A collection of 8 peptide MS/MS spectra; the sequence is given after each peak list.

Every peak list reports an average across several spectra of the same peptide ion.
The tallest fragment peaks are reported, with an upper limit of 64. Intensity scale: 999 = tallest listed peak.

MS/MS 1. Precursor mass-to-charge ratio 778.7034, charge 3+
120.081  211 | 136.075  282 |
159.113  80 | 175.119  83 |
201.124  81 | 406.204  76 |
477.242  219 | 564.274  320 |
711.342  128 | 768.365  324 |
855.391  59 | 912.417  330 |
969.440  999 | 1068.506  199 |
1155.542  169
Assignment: YSSSSGGVGLGGGLSVGGSGFSASSGR [probable]
Modifications: none | Share of listed intensity explained: 98% | Bond coverage: 11 of 26 | Order not shown by the fragments: Y1-L14, S24-G26
Matched peaks: 120.081 -> immonium F, 136.075 -> immonium Y, 175.119 -> y1, 201.124 -> internal LS, 406.204 -> y4, 477.242 -> y5, 564.274 -> y6, 711.342 -> y7, 768.365 -> y8, 855.391 -> y9, 912.417 -> y10, 969.440 -> y11, 1068.506 -> y12, 1155.542 -> y13

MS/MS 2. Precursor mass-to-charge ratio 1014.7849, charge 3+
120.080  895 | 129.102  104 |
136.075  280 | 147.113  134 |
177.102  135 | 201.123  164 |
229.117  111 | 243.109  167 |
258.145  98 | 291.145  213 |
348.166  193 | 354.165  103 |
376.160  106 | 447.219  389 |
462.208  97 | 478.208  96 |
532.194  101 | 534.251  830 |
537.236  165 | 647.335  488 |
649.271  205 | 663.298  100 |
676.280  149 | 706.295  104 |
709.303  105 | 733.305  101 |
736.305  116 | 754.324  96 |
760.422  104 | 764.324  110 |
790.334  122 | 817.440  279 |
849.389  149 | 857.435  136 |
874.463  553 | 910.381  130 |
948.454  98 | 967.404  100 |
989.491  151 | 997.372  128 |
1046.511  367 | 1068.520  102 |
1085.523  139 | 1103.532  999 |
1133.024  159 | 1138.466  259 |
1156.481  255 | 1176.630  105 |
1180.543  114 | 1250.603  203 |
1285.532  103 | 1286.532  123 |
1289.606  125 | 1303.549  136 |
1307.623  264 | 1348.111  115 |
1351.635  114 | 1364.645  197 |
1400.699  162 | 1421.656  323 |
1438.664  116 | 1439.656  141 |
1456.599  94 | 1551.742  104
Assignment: FGGGSFGGGGFGGGGFGGGFGGGFGGDGGLLSGNEK [probable]
Modifications: none | Share of listed intensity explained: 67% | Bond coverage: 16 of 35 | Order not shown by the fragments: F1-G15, G17-F20, G33-E35
Matched peaks: 120.080 -> immonium F, 129.102 -> y1-H2O, 147.113 -> y1, 177.102 -> a2, 201.123 -> internal LS, 258.145 -> y2-H2O, 447.219 -> y4, 534.251 -> y5, 647.335 -> y6, 649.271 -> b8-H2O, 706.295 -> b9-H2O, 760.422 -> y7, 817.440 -> y8, 857.435 -> y9-NH3, 874.463 -> y9, 910.381 -> b11-H2O, 967.404 -> b12-H2O, 989.491 -> y10, 1046.511 -> y11, 1085.523 -> y12-H2O, 1103.532 -> y12, 1138.466 -> b15-H2O, 1156.481 -> b15, 1250.603 -> y13, 1285.532 -> b16-H2O, 1286.532 -> b16-H2O isotope, 1289.606 -> y14-H2O, 1303.549 -> b16, 1307.623 -> y14, 1364.645 -> y15, 1421.656 -> y16, 1456.599 -> b19-H2O

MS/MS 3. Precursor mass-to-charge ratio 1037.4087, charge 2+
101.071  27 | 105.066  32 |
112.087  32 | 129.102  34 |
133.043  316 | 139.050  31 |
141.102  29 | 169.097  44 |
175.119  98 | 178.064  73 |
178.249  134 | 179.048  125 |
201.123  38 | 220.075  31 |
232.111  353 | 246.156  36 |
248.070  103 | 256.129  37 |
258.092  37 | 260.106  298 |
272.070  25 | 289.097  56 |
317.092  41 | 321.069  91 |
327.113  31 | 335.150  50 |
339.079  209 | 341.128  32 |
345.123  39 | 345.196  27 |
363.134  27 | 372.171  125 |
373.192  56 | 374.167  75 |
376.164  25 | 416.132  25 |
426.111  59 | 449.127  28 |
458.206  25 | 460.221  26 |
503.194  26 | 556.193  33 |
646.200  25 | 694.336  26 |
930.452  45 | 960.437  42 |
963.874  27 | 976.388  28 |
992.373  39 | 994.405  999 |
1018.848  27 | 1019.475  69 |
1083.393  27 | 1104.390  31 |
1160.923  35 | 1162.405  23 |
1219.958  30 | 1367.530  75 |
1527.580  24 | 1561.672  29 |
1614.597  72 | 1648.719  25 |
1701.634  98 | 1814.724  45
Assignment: C[+57.0215]VISSC[+57.0215]PRPLC[+57.0215]C[+57.0215]ASSC[+57.0215]C[+57.0215] [confident]
Modifications: carbamidomethylation on C1, carbamidomethylation on C6, carbamidomethylation on C11, carbamidomethylation on C12, carbamidomethylation on C16 and carbamidomethylation on C17 | Share of listed intensity explained: 42% | Bond coverage: 10 of 16 | Order not shown by the fragments: C1-V2, P7-R8, P9-A13
Matched peaks: 112.087 -> immonium R-NH3, 133.043 -> a1, 179.048 -> y1, 232.111 -> a2, 260.106 -> b2, 321.069 -> y2-H2O, 327.113 -> internal SC[+57.0215]P-H2O, 339.079 -> y2, 345.123 -> internal SC[+57.0215]P, 345.196 -> a3, 373.192 -> b3, 426.111 -> y3, 460.221 -> b4, 960.437 -> b8, 1367.530 -> y11, 1527.580 -> y12, 1561.672 -> b13, 1614.597 -> y13, 1648.719 -> b14, 1701.634 -> y14, 1814.724 -> y15

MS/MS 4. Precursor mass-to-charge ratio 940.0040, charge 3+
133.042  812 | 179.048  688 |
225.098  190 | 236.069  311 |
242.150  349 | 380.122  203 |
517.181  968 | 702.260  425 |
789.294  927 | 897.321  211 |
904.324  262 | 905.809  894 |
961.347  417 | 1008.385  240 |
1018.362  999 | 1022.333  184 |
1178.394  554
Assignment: LQSSGC[+57.0215]C[+57.0215]SQPSGGSSC[+57.0215]C[+57.0215]GGDSGQHSGGC[+57.0215] [probable]
Modifications: carbamidomethylation on C6, carbamidomethylation on C7, carbamidomethylation on C16, carbamidomethylation on C17 and carbamidomethylation on C28 | Share of listed intensity explained: 95% | Bond coverage: 12 of 27 | Order not shown by the fragments: L1-Q2, S3-Q9, P10-C16, G22-Q23, S25-G26
Matched peaks: 133.042 -> immonium C(cam), 179.048 -> y1, 225.098 -> internal HS, 236.069 -> y2, 242.150 -> b2, 380.122 -> y4, 517.181 -> y5, 702.260 -> y7, 789.294 -> y8, 904.324 -> y9, 905.809 -> y19 2+, 961.347 -> y10, 1008.385 -> b9, 1018.362 -> y11, 1178.394 -> y12

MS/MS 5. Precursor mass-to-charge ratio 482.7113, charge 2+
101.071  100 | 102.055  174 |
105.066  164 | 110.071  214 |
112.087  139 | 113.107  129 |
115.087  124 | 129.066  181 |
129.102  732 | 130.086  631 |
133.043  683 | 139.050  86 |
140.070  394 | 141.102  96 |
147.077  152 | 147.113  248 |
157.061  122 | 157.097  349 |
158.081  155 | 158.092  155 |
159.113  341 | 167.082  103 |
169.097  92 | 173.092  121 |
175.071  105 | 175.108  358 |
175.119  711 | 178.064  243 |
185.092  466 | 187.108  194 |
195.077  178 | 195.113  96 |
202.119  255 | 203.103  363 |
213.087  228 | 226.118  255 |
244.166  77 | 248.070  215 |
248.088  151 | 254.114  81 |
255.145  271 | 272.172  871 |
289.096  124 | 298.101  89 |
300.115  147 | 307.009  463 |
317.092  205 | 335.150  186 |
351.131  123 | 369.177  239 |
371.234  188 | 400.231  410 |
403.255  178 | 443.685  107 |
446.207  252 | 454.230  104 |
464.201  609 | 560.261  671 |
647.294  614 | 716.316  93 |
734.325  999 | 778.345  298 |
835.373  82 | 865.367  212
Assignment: ETSSC[+57.0215]QPR [confident]
Modifications: carbamidomethylation on C5 | Share of listed intensity explained: 39% | Bond coverage: 7 of 7 | Order not shown by the fragments: none
Matched peaks: 101.071 -> immonium Q, 102.055 -> a1, 112.087 -> immonium R-NH3, 133.043 -> immonium C(cam), 158.092 -> y1-NH3, 175.119 -> y1, 203.103 -> a2, 213.087 -> b2-H2O, 255.145 -> y2-NH3, 272.172 -> y2, 300.115 -> b3-H2O, 400.231 -> y3, 560.261 -> y4, 647.294 -> y5, 716.316 -> y6-H2O, 734.325 -> y6, 835.373 -> y7

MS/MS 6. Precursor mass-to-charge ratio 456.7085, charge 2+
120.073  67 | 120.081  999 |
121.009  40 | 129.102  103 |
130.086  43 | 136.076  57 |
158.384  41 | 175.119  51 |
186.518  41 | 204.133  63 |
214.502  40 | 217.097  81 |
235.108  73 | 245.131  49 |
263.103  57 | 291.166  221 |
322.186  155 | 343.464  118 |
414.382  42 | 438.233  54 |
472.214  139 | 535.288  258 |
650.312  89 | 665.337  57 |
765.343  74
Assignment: FDDPFSGK [confident]
Modifications: none | Share of listed intensity explained: 69% | Bond coverage: 6 of 7 | Order not shown by the fragments: G7-K8
Matched peaks: 120.081 -> immonium F, 129.102 -> y1-H2O, 130.086 -> y1-NH3, 204.133 -> y2, 235.108 -> a2, 245.131 -> internal PF, 263.103 -> b2, 291.166 -> y3, 438.233 -> y4, 535.288 -> y5, 650.312 -> y6, 765.343 -> y7

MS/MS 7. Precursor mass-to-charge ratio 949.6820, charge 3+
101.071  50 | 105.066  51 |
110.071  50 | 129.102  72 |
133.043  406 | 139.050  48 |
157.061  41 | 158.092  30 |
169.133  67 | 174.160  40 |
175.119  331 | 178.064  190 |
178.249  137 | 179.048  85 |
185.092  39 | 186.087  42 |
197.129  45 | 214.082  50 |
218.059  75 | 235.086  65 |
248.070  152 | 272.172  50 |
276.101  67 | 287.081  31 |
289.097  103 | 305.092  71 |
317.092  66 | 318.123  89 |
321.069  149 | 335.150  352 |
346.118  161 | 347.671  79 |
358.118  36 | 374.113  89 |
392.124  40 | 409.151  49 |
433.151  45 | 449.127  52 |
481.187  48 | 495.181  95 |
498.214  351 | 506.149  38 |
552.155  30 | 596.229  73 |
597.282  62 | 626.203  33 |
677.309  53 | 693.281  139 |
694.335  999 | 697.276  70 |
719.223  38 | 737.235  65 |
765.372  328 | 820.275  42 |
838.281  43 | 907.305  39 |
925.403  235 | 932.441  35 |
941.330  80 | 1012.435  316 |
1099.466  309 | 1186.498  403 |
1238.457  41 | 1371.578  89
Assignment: GSSC[+57.0215]C[+57.0215]GQTSC[+57.0215]GSSC[+57.0215]GQSSSC[+57.0215]APVYC[+57.0215]R [confident]
Modifications: carbamidomethylation on C4, carbamidomethylation on C5, carbamidomethylation on C10, carbamidomethylation on C14, carbamidomethylation on C20 and carbamidomethylation on C25 | Share of listed intensity explained: 76% | Bond coverage: 15 of 25 | Order not shown by the fragments: G1-C4, G6-Q7, S9-C14, G15-Q16
Matched peaks: 101.071 -> immonium Q, 133.043 -> immonium C(cam), 158.092 -> y1-NH3, 169.133 -> internal PV-CO, 175.119 -> y1, 186.087 -> internal GQ, 197.129 -> internal PV, 214.082 -> b3-H2O, 218.059 -> internal C[+57.0215]G, 248.070 -> internal SC[+57.0215], 287.081 -> internal SC[+57.0215]G-H2O, 305.092 -> internal SC[+57.0215]G, 318.123 -> y2-NH3, 321.069 -> internal C[+57.0215]C[+57.0215], 335.150 -> y2, 346.118 -> internal C[+57.0215]GQ, 347.671 -> y5 2+, 374.113 -> b4-H2O, 392.124 -> b4, 433.151 -> internal SC[+57.0215]GQ, 481.187 -> y3-NH3, 498.214 -> y3, 506.149 -> internal C[+57.0215]C[+57.0215]GQ, 552.155 -> b5, 597.282 -> y4, 677.309 -> y5-NH3, 694.335 -> y5, 719.223 -> b7-H2O, 737.235 -> b7, 765.372 -> y6, 820.275 -> b8-H2O, 838.281 -> b8, 907.305 -> b9-H2O, 925.403 -> y7, 1012.435 -> y8, 1099.466 -> y9, 1186.498 -> y10, 1371.578 -> y12

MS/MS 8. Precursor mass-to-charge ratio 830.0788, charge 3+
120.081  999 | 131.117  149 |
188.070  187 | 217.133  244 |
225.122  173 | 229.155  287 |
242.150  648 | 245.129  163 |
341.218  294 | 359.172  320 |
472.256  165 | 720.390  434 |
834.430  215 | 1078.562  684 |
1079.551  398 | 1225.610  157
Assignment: IQVMTFNQAETFPFNPFDLTK [probable]
Modifications: none | Share of listed intensity explained: 89% | Bond coverage: 7 of 20 | Order not shown by the fragments: I1-Q2, T5-F6, Q8-T11, P13-K21
Matched peaks: 120.081 -> immonium F, 217.133 -> internal FP-CO, 225.122 -> b2-NH3, 242.150 -> b2, 245.129 -> internal FP, 341.218 -> b3, 359.172 -> internal QVM, 472.256 -> b4, 720.390 -> b6, 834.430 -> b7, 1078.562 -> y9, 1079.551 -> y9 isotope, 1225.610 -> y10

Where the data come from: Sample species: Homo sapiens. Fragmentation by HCD.